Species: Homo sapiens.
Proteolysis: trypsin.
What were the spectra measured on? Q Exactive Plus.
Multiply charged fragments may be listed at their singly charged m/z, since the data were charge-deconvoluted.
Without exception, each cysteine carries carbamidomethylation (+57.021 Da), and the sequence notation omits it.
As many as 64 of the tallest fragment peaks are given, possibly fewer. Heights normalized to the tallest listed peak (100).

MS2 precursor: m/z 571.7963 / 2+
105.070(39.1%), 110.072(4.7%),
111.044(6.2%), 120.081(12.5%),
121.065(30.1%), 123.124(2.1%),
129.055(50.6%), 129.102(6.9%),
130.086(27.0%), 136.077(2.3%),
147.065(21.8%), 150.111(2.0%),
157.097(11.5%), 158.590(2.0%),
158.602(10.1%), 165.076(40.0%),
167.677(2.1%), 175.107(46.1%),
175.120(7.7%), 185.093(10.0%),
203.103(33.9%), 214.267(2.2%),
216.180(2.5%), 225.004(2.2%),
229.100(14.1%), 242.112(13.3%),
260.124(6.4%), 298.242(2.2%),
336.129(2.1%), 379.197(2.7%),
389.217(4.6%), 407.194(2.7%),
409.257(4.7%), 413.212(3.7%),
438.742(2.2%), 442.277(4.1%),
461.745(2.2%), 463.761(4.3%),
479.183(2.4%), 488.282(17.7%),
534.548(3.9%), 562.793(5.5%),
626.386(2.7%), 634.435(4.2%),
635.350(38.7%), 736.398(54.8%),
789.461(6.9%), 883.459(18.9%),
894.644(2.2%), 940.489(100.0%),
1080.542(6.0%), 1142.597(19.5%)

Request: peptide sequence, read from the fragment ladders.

Precursor (2+) at m/z 571.7963: neutral mass 1141.578 Da.

y ions: C-terminus first, starting mass water plus a proton (19.018):
y1 175.120: +156.102 = R
y3 389.217: +214.097 = a gap, perhaps D + V
y4 488.282: +99.065 = V
y5 635.350: +147.068 = F
y6 736.398: +101.048 = T
y7 883.459: +147.061 = F
y8 940.489: +57.030 = G
Last y ion to whole peptide (MH+): 202.10 = a gap, perhaps A + M, or T + T

b ions: N-terminus first, starting mass one proton (1.007):
b2 203.103: +202.096 = a gap, perhaps A + M, or T + T
b3 260.124: +57.021 = G
b4 407.194: +147.070 = F

These singly charged ions give only part of the sequence: (202.096 Da)GFTFV(214.097 Da)R.

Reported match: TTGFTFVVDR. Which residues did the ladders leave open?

The gap of 202.096 is TT, calculated 202.095.
The gap of 214.097 is VD, calculated 214.095.
Total: 1141.577 Da calculated, 1141.578 Da from the precursor.

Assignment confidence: 0.99
Fragment matches: 940.49 y8; 736.40 y6; 175.11 a2; 635.35 y5; 203.10 b2; 883.46 y7; 488.28 y4; 242.11 b3-H2O; 120.08 immonium F; 185.09 b2-H2O; 175.12 y1; 260.12 b3; 562.79 precursor-H2O²⁺; 389.22 y3; 407.19 b4; 379.20 a4; 461.75 y8-H2O²⁺